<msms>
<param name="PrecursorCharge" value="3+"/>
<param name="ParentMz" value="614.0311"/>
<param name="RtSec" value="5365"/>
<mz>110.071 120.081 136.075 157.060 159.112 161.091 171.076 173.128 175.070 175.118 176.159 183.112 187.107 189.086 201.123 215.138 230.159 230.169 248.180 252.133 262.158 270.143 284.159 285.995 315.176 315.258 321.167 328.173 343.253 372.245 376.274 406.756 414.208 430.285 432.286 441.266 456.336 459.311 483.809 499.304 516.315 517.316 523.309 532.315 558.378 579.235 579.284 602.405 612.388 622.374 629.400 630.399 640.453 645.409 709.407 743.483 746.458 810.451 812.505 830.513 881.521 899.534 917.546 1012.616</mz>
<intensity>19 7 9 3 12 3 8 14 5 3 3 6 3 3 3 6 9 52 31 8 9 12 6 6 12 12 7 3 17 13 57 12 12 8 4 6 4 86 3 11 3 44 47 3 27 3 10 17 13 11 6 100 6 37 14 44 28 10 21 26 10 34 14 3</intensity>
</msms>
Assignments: 376.274: y1 | 523.309: y2 | 262.158: y2(2+) | 622.374: y3 | 709.407: y4 | 810.451: y5 | 343.253: b1 | 430.285: b2 | 517.316: b3 | 630.399: b4 | 743.483: b5 | 830.513: b6 | 917.546: b7 | 459.311: y2-CH4SO | 230.159: y2-CH4SO(2+) | 558.378: y3-CH4SO | 645.409: y4-CH4SO | 746.458: y5-CH4SO | 499.304: b3-H2O | 612.388: b4-H2O | 812.505: b6-H2O | 899.534: b7-H2O | 1012.616: b8-H2O | 315.258: a1 | 602.405: a4 | 157.060: int(SS-H2O) | 159.112: int(SV-CO) | 161.091: int(TS-CO) | 171.076: int(TS-H2O) | 173.128: int(SI-CO) | 175.070: int(SS) | 183.112: int(SI-H2O) | 187.107: int(SV) | 189.086: int(TS) | 201.123: int(SI) | 215.138: int(LT) | 230.169: cleaved tag
Candidate: (+229.16)-ISSILSSLTSVM(+15.99)K(+229.16)
How sure: very strong
Mods: a TMT 6/10/11-plex tag on the N-terminus, oxidation on M12 and a TMT 6/10/11-plex tag on K13
Chemical formula: C75[13C]8H148N16[15N]2O25S
Mass error: -4.2 ppm
Explained intensity: 79%
Bond coverage: 12 of 12

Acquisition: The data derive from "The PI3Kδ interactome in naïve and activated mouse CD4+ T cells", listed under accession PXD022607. Origin (species): Mus musculus. Experimental condition: material: CD4+ T cell blasts; extract: streptavidin affinity purification; mixed: p110δ-AviTag vs control pull-down, unstimulated vs TCR-stimulated. For digestion, trypsin was used. Precursors were fragmented using HCD; instrument: Q Exactive Plus.